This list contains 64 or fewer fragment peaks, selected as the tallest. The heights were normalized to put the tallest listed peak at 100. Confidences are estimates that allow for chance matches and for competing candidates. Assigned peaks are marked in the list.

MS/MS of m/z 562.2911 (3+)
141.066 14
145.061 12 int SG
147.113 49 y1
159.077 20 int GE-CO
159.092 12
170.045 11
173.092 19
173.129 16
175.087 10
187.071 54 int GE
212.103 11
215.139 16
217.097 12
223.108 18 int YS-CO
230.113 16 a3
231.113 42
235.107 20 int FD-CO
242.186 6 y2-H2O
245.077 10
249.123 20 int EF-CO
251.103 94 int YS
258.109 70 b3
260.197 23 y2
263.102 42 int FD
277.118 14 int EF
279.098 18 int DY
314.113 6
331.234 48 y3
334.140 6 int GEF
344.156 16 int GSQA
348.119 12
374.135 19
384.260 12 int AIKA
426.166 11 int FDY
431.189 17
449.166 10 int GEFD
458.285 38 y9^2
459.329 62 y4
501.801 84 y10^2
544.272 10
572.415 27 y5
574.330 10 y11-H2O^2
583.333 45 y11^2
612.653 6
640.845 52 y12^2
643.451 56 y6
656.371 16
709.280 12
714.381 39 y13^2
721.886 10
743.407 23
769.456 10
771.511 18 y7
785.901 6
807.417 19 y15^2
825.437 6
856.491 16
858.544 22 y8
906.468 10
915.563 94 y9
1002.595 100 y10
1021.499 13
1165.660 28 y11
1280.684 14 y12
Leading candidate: AGEFDYSGSQAIKALK, 99%
Chemical formula: C75H117N19O25
Theoretical neutral mass: 1683.8468 Da
Intensity explained: 78%
Bond coverage: 14 of 15
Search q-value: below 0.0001
Source protein: Multifunctional protein CAD (Cad, B2RQC6)
Location: 409-424
Taxon: Mus musculus
Order not fixed by the main ion series: G2-E3

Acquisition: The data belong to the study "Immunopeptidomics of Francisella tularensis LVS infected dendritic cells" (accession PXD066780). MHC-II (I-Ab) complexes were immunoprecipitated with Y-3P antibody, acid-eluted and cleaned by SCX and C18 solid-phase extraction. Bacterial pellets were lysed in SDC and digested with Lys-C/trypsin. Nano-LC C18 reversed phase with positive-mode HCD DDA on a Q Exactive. Peptides analyzed as is, no protease digest. Instrument | Q Exactive.